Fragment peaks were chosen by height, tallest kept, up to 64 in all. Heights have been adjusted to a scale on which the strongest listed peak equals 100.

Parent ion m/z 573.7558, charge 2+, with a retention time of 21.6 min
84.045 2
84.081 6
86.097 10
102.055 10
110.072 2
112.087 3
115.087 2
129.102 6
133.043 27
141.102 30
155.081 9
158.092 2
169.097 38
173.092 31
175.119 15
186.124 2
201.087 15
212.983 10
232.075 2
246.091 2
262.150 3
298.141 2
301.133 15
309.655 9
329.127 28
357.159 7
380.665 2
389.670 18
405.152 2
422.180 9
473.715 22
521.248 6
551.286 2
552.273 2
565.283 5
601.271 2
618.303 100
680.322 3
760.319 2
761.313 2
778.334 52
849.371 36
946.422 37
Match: AEPAC(+57.02)PVC(+57.02)SR
Est. probability: 99%
Modifications: carbamidomethylation on C5 and carbamidomethylation on C8 | Formula: C45H75N15O16S2 | Theoretical neutral mass: 1145.4958 Da | Precursor error: +1.1 ppm | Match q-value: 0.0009 | Cleavage: one end was not made by the enzyme | Order taken from the database: A1-E2
Labelled peaks:
84.045 2 Imm-E-H2O
84.081 6 ?
86.097 10 ?
102.055 10 Imm-E
110.072 2 ?
112.087 3 Imm-R-NH3
115.087 2 ?
129.102 6 ?
133.043 27 Imm-C(cam)
141.102 30 PA-CO internal
155.081 9 ?
158.092 2 y(1)-NH3
169.097 38 PA internal
173.092 31 a(2)
175.119 15 y(1)
186.124 2 ?
201.087 15 b(2)
212.983 10 ?
232.075 2 AC(+57.02) internal
246.091 2 ?
262.150 3 y(2)
298.141 2 b(3)
301.133 15 ?
309.655 9 y(5)²⁺
329.127 28 PAC(+57.02) internal
357.159 7 C(+57.02)PV internal
380.665 2 y(6)-H2O²⁺
389.670 18 y(6)²⁺
405.152 2 y(3)-NH3
422.180 9 y(3)
473.715 22 y(8)²⁺
521.248 6 y(4)
551.286 2 ?
552.273 2 ?
565.283 5 ?
601.271 2 y(5)-NH3
618.303 100 y(5)
680.322 3 ?
760.319 2 y(6)-H2O
761.313 2 y(6)-NH3
778.334 52 y(6)
849.371 36 y(7)
946.422 37 y(8)

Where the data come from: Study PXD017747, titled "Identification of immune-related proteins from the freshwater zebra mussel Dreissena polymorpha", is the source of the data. Sample species: Dreissena polymorpha. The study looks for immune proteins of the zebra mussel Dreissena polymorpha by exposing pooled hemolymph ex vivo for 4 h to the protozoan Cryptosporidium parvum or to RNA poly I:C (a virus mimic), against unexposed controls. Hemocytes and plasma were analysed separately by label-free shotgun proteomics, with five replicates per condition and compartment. Protease: trypsin. Mass spectrometer used: Q Exactive HF.